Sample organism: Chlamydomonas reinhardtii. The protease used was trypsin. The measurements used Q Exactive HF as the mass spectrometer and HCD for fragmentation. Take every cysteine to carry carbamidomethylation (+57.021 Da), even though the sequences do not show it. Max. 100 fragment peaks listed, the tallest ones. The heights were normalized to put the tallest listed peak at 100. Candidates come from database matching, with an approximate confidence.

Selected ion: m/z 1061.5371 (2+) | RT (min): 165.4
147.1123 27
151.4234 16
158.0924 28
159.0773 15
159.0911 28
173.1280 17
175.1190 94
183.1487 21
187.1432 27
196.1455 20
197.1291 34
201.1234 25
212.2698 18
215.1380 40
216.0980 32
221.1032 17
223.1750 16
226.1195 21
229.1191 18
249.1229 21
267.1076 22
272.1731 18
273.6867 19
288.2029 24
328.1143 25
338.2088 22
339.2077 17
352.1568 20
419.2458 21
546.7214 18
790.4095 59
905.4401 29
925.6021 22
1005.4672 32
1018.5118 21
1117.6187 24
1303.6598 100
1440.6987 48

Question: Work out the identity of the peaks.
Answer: 175.12 y1+ +R, 288.20 y2+ +L, 419.25 y3+ +M, 790.41 y6+ +EIE, 905.44 y7+ +D, 1018.51 y8+ +L, 1303.66 y11+ +GEV, 1440.70 y12+ +H, 338.21 b3+ +[Gln->pyro-Glu]-QLL, 1005.47 b9+, 158.09 y1-NH3+, 197.13 a2+, 173.13 int. LS-CO, 201.12 int. LS, 216.10 int. SQ, 229.12 int. EV, 267.11 int. EH

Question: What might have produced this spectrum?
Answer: {"[Gln->pyro-Glu]-QLLSQEHGEVLDEIEMLR": "99%"}

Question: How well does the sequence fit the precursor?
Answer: Theoretical m/z 1061.5279; mass error +8.7 ppm.

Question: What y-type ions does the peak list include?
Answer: y1, y2, y3, y6, y7, y8, y11 and y12.

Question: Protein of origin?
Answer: Kinesin motor domain-containing protein (CHLRE_19g750197v5, A0A2K3CNE1), residues 724 to 741.